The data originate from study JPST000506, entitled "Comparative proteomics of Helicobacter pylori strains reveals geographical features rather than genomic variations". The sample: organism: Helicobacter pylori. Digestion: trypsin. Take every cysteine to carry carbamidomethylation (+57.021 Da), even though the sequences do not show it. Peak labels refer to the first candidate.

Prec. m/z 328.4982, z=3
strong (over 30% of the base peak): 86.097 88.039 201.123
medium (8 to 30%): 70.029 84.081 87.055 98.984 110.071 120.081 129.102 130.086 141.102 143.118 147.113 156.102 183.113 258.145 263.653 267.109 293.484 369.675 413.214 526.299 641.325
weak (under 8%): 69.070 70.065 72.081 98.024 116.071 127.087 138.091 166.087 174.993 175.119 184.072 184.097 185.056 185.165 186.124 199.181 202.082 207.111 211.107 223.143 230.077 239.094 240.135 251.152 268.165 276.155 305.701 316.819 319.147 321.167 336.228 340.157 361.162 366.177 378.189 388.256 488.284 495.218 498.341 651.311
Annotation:
147.113 y1+
276.155 y2+
413.214 y3+
207.111 y3++
526.299 y4+
263.653 y4++
641.325 y5+
321.167 y5++
378.189 y6++
129.102 y1-H2O+
130.086 y1-NH3+
258.145 y2-H2O+
369.675 y6-NH3++
211.107 b2-H2O+
88.039 a1+
201.123 a2+
202.082 internal-ND-CO
230.077 internal-ND
251.152 internal-LH
267.109 internal-HE
366.177 internal-DLH
495.218 internal-DLHE
84.081 K-NH3 immonium
86.097 L/I immonium
87.055 N immonium
110.071 H immonium
Top hit: DLNDLHEK [0.99]
Modifications: none
Calculated monoisotopic mass: 982.4720 Da
Precursor mass error: +0.8 ppm
Measured neutral mass: 982.473 Da